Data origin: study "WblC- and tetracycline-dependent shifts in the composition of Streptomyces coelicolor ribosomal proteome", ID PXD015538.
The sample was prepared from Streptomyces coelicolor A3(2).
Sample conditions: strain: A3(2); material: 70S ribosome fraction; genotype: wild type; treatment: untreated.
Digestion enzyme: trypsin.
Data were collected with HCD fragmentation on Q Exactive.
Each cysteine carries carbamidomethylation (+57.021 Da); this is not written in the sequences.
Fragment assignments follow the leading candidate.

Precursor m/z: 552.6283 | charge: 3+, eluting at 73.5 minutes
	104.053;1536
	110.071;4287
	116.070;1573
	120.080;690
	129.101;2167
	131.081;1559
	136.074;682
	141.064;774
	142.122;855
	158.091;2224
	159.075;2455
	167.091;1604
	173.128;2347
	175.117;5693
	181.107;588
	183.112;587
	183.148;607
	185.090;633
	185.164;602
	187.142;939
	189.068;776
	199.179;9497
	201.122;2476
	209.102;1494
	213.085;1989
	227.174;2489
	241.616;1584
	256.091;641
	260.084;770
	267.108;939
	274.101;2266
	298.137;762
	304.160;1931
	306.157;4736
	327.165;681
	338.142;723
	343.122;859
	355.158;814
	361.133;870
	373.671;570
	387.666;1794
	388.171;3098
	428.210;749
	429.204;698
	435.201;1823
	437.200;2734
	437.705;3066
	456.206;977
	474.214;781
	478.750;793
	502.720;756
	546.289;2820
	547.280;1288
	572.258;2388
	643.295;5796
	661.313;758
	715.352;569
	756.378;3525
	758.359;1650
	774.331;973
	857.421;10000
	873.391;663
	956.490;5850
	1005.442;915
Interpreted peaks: 104.053: immonium M; 110.071: immonium H; 131.081: internal TG-CO; 141.064: internal TG-H2O; 158.091: y1-NH3; 159.075: internal TG; 173.128: internal SL-CO; 175.117: y1; 183.112: internal SL-H2O; 199.179: a2; 201.122: internal SL; 209.102: y3-H2O^2+; 227.174: b2; 256.091: internal TGD-H2O; 260.084: internal GDS; 267.108: internal HE; 274.101: internal TGD; 306.157: y2; 338.142: internal AHE; 361.133: internal TGDS; 435.201: y3; 478.750: y8^2+; 572.258: y4; 643.295: y5; 715.352: y13^2+; 756.378: y6; 857.421: y7; 956.490: y8
Top candidate: ILTGDSLVTLAHEMR
Confidence: firm
Mods: none | Chemical formula: C71H122N20O23S | Monoisotopic mass: 1654.8712 Da | Precursor mass error: -4.9 ppm | Intensity explained: 64% | Backbone bonds with an ion: 9 of 14 | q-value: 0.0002 | From protein: GTP pyrophosphokinase (relA, P52560) | Residues: 623-637